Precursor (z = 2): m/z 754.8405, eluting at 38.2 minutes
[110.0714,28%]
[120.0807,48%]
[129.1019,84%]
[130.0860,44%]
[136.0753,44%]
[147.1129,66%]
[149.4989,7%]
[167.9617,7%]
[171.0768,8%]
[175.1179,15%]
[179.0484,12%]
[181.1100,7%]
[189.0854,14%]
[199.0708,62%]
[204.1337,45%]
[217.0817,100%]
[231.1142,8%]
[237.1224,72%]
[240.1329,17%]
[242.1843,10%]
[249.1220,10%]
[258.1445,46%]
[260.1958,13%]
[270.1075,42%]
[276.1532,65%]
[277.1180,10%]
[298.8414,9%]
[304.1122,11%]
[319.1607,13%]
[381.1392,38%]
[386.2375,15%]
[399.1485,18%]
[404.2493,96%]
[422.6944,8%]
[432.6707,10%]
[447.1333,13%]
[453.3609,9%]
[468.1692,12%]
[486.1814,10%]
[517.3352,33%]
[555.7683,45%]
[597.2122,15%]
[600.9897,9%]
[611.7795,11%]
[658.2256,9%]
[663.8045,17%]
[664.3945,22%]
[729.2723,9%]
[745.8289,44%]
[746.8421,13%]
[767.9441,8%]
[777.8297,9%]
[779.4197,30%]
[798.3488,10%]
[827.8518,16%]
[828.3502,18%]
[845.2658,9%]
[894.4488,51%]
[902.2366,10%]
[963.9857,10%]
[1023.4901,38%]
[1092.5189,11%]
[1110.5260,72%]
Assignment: (-17.03)-QASESEDDFIKEK
Conf.: very high
Other candidates: n/a
Mods: cyclisation to pyroglutamate on the N-terminus | Elemental formula: C64H97N15O27 | Error: -0.9 ppm | Share of listed intensity explained: 71% | Neutral mass: 1507.666 Da
Annotated peaks: imm. F (120.0807), y1-H2O (129.1019), y1-NH3 (130.0860), y1 (147.1129), internal SE-CO (189.0854), internal SE-H2O (199.0708), internal SE (217.0817), internal IK (242.1843), y2-H2O (258.1445), b3 (270.1075), y2 (276.1532), internal SES (304.1122), b4-H2O (381.1392), y3-H2O (386.2375), b4 (399.1485), y3 (404.2493), internal SEDD (447.1333), b5-H2O (468.1692), b5 (486.1814), y4 (517.3352), y9++ (555.7683), b6-H2O (597.2122), y10-NH3++ (611.7795), y11++ (663.8045), y5 (664.3945), p-H2O++ (745.8289), y6 (779.4197), b8 (845.2658), y7 (894.4488), y8 (1023.4901), y9-H2O (1092.5189), y9 (1110.5260)

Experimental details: The specimen is from Homo sapiens. Conditions of this sample: strain: K562; treatment: none (nuclear proteome); extract: nuclear extract, FASP digest; method: label-free, SAX fractionation; fraction: SAX pH 4. The peptides come from proteins digested with trypsin. The technique used to fragment the peptides was HCD.